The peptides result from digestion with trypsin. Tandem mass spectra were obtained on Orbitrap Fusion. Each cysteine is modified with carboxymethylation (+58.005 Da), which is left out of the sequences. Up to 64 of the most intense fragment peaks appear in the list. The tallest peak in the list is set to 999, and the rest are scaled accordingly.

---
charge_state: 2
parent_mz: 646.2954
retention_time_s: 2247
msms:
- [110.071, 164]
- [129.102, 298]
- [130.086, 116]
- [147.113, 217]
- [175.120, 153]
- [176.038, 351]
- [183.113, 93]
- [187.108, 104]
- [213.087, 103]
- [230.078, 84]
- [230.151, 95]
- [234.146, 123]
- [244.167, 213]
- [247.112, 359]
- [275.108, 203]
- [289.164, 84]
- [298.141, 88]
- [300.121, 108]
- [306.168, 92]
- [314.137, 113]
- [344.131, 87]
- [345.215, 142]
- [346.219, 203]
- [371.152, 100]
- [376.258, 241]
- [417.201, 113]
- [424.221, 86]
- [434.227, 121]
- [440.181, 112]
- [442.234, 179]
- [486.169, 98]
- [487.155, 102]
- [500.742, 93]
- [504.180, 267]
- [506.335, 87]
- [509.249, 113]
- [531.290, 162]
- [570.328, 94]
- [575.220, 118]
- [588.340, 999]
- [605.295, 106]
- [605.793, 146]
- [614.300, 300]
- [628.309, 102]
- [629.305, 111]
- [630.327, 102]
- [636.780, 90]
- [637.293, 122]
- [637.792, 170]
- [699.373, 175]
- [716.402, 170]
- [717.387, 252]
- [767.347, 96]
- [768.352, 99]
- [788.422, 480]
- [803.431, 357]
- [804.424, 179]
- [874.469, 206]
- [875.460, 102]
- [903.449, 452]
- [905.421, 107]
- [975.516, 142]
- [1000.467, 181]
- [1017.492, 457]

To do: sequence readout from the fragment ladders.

Charge 2+ and m/z 646.2954 put the neutral mass of the precursor at 1290.576 Da.

y ladder, starting at 19.018 for water plus a proton, read from the C-terminus:
y1 147.113: +128.095 = K
y3 376.258: +229.145 = possibly K + T
y5 588.340: +212.082 = possibly D + P
y6 717.387: +129.047 = E
y7 788.422: +71.035 = A
y8 903.449: +115.027 = D
y9 1017.492: +114.043 = N
From the end of the y ladder to the whole peptide (MH+): 274.09 = possibly C(+58.01) + L/I

In the b series, reading runs from the N-terminus and begins at a proton (1.007):
b1 176.038: +175.031 = M(+15.99) with the terminal +27.99
b2 275.108: +99.070 = V
b4 504.180: +229.072 = possibly D + N
b5 575.220: +71.040 = A

Reading, N- to C-terminus: [+27.9949]-M[+15.9949]VNDAE[gap 212.082][gap 229.145]K (unresolved stretches are given as masses).

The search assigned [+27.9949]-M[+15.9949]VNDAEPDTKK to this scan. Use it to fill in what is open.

PD accounts for the 212.082 gap (calc. 212.080).
TK accounts for the 229.145 gap (calc. 229.143).
Total: 1290.576 Da calculated, 1290.576 Da from the precursor.

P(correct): 90%
Peaks accounted for: 588.340 is y5+ | 788.422 is y7+ | 1017.492 is y9+ | 903.449 is y8+ | 247.112 is a2+ | 176.038 is b1+ | 614.300 is p-CH4SO++ | 129.102 is y1-H2O+ | 504.180 is b4+ | 717.387 is y6+ | 376.258 is y3+ | 147.113 is y1+ | 275.108 is b2+ | 1000.467 is y9-NH3+ | 442.234 is internal-PDTK | 699.373 is y6-H2O+ | 637.792 is p-NH3++ | 637.293 is p-H2O++ | 575.220 is b5+ | 130.086 is y1-NH3+ | 509.249 is y9++ | 314.137 is internal-PDT | 440.181 is b4-CH4SO+ | 213.087 is internal-PD | 487.155 is b4-NH3+ | 486.169 is b4-H2O+ | 230.151 is internal-TK | 570.328 is y5-H2O+ | 298.141 is internal-AEP | 230.078 is internal-ND